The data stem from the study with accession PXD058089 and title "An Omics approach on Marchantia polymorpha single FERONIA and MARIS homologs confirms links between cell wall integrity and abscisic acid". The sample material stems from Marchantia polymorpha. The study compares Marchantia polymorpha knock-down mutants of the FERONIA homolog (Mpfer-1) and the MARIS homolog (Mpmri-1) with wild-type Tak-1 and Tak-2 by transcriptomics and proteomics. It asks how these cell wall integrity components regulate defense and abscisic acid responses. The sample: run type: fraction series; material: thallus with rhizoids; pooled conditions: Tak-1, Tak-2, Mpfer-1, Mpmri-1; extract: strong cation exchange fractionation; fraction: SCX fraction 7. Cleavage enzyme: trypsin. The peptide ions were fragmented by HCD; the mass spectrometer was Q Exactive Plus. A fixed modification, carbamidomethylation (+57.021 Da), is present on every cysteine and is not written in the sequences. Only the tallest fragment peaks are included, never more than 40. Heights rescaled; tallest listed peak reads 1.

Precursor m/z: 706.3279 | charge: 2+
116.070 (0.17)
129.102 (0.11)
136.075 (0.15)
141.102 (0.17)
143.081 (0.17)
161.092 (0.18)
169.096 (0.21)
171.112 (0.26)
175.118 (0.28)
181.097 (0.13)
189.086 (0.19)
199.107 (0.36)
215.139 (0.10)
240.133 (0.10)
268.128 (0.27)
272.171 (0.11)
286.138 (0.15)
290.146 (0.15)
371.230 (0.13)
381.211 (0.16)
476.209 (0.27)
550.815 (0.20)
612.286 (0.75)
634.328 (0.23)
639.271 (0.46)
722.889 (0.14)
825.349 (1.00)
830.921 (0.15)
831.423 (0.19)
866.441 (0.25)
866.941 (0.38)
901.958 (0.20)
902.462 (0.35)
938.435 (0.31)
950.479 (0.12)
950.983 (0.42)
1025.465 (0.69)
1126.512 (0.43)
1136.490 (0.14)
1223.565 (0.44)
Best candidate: STPTSIWYGEDR
Confidence: high, 99%
Elemental formula: C62H90N16O22
Precursor error: -0.2 ppm
Explained intensity: 61%
Bonds covered: 9 of 11
Measured neutral mass: 1410.641 Da
Residues the ladder does not order: S1-T2, G9-E10
Peak labels: {"y6": 825.349, "y10^2+": 612.286, "y8": 1025.465, "y5": 639.271, "y10": 1223.565, "y9": 1126.512, "internal TP": 199.107, "y7": 938.435, "y1": 175.118, "y4": 476.209, "b3-H2O": 268.128, "internal TP-CO": 171.112, "b2": 189.086, "a2": 161.092, "b3": 286.138, "imm(Y)": 136.075, "y2": 290.146, "internal TP-H2O": 181.097}